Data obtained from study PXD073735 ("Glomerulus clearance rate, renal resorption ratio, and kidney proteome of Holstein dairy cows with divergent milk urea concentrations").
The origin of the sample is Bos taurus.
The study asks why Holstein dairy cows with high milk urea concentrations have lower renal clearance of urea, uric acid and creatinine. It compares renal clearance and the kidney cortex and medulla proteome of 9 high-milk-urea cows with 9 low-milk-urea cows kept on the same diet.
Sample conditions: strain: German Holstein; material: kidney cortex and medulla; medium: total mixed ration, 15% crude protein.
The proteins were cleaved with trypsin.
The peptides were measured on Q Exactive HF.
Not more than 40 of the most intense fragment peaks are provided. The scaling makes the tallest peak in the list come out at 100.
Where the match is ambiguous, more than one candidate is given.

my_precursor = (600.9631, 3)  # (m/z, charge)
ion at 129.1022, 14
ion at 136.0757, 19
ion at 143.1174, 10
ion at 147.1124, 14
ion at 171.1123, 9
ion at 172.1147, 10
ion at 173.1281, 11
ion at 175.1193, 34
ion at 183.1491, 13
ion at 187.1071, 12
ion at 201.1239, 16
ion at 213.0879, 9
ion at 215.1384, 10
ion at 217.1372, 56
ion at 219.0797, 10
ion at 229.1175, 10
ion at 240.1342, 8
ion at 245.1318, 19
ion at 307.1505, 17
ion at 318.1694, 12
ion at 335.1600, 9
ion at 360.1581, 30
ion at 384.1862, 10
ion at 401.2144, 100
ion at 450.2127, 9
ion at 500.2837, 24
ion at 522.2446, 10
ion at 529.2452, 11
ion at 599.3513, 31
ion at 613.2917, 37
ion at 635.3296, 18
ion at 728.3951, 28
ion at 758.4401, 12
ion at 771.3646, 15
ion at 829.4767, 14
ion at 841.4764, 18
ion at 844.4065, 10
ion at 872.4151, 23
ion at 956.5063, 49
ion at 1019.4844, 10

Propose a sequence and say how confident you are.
{"LPC(pam)IHFFTGTPDPER": "confident, 99%"}

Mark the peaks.
- 175.12: y1
- 183.15: a2
- 307.15: y5^2
- 318.17: b5^2
- 384.19: y3-NH3
- 401.21: y3
- 613.29: y5
- 635.33: b5
- 771.36: y7
- 844.41: y14^2
- 872.42: y8
- 1019.48: y9
Apparently also in the isolation window: MLDLEVVPER [z=2] - b2 245.13, b3 360.16, y4 500.28, y5 599.35, y6 728.40, y7 841.48, y8 956.51